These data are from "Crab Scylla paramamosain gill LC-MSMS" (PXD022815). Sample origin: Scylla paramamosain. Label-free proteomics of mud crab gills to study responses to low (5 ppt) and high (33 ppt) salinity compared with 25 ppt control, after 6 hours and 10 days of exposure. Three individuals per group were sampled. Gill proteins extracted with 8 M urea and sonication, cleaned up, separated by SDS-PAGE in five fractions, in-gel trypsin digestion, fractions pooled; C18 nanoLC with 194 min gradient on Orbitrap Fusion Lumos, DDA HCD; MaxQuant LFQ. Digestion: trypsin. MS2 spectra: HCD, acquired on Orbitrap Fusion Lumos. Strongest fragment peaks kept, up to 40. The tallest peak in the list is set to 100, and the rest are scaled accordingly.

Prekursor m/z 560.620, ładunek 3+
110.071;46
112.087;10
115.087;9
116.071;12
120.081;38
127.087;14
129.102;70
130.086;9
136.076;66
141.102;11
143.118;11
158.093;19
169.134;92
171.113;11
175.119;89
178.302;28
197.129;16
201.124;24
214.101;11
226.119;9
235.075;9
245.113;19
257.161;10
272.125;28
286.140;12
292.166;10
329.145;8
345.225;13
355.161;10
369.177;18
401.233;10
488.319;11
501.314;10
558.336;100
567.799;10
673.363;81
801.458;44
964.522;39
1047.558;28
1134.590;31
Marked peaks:
112.087	Imm-R-NH3
136.076	Imm-Y
143.118	int(VA-CO)
158.093	y1-NH3
169.134	a2
171.113	int(VA)
175.119	y1
197.129	b2
201.124	int(IS)
235.075	int(SM(ox))
257.161	y2-NH3
272.125	int(VGD)
286.140	int(GDI)
292.166	int(YK)
329.145	int(DGGV)
345.225	y3
369.177	b4
401.233	y8(2+)
501.314	y5
558.336	y6
673.363	y7
801.458	y8
964.522	y9
1047.558	y10-CH4SO
1134.590	y11-CH4SO
Candidate peptides:
1. PVGDISM(ox)YKDGGVAVR - 99%
Monoisotopic mass: 1678.8349 Da | Explained intensity: 72% | Bond coverage: 9 of 15 | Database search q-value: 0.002 | Observed mass: 1678.838 Da | Order not shown by the fragments: P1-V2, G3-D4, I5-M7, G12-V13, A14-V15